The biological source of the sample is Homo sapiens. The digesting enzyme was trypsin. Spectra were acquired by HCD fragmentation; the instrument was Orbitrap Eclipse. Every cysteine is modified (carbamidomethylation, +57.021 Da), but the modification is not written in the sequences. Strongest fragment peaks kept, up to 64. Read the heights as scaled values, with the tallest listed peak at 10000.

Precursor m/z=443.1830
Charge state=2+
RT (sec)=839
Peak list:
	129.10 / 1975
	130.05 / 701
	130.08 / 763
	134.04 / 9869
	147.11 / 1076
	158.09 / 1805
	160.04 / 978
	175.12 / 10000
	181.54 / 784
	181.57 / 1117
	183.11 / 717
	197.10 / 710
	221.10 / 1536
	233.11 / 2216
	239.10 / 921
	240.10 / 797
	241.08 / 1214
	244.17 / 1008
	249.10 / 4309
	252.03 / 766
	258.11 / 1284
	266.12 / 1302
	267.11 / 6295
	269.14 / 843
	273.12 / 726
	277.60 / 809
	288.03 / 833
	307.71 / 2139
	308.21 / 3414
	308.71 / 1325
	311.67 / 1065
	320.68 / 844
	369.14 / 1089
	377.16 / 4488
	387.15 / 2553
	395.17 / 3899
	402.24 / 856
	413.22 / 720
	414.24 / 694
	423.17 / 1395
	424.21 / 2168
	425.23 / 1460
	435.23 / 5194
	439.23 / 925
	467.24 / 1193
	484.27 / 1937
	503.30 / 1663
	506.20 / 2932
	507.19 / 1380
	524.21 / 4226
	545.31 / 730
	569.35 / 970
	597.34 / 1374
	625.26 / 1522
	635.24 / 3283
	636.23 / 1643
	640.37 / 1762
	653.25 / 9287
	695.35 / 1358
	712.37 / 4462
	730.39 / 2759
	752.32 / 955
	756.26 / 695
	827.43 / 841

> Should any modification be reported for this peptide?
None.

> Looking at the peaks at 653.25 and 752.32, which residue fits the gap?
The gap is 99.07, which matches valine (V), residue mass 99.07.

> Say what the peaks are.
| m/z | ion |
|---|---|
| 134.04 | y1 |
| 233.11 | y2 |
| 267.11 | b2 |
| 395.17 | b3 |
| 524.21 | b4 |
| 653.25 | b5 |
| 752.32 | b6 |
| 249.10 | b2-H2O |
| 377.16 | b3-H2O |
| 506.20 | b4-H2O |
| 635.24 | b5-H2O |
| 636.23 | b5-NH3 |
| 369.14 | internal QEE-H2O |
| 387.15 | internal QEE |

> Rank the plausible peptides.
{"EHQEEVD": "high"}

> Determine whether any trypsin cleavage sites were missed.
Missed sites: 0.

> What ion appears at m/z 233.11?
For m/z 233.11, the assignment is y2: the last 2 residues (VD), charge 1+.